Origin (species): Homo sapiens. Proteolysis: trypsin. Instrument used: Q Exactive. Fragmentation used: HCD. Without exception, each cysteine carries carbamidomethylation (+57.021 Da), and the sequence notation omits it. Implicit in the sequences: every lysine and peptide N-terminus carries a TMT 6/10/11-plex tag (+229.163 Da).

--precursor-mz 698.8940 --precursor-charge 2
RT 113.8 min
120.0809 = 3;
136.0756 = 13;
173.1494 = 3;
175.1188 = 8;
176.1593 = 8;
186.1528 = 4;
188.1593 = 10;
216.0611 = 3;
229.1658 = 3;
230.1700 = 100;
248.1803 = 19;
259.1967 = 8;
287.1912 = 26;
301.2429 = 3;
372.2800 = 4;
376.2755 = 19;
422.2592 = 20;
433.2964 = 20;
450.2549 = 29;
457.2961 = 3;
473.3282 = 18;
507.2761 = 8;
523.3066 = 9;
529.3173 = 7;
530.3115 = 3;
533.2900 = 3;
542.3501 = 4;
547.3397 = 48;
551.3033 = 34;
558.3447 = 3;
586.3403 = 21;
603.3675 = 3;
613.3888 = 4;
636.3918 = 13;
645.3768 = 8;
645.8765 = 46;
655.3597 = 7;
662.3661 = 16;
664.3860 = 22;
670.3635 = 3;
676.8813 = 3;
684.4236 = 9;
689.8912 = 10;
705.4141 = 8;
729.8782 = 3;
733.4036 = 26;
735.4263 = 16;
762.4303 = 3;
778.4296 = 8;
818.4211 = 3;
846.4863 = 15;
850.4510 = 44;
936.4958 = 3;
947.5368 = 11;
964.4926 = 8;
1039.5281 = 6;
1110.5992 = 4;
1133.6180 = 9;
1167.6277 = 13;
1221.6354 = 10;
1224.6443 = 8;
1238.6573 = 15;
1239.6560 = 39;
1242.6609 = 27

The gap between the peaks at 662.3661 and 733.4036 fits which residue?
Taking the difference yields 71.0375, in agreement with alanine (A), residue mass 71.0371.

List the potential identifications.
GYTLADNGK (0.99)

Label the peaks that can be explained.
| m/z | ion |
|---|---|
| 376.2755 | y1 |
| 433.2964 | y2 |
| 547.3397 | y3 |
| 662.3661 | y4 |
| 733.4036 | y5 |
| 846.4863 | y6 |
| 947.5368 | y7 |
| 1110.5992 | y8 |
| 287.1912 | b1 |
| 450.2549 | b2 |
| 551.3033 | b3 |
| 664.3860 | b4 |
| 735.4263 | b5 |
| 850.4510 | b6 |
| 964.4926 | b7 |
| 530.3115 | y3-NH3 |
| 533.2900 | b3-H2O |
| 259.1967 | a1 |
| 422.2592 | a2 |
| 523.3066 | a3 |
| 636.3918 | a4 |
| 936.4958 | a7 |
| 689.8912 | prec-H2O 2+ |
| 136.0756 | immonium Y |
| 230.1700 | intact tag |

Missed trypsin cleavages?
Missed sites: 0.

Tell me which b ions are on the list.
b1, b2, b3, b4, b5, b6 and b7.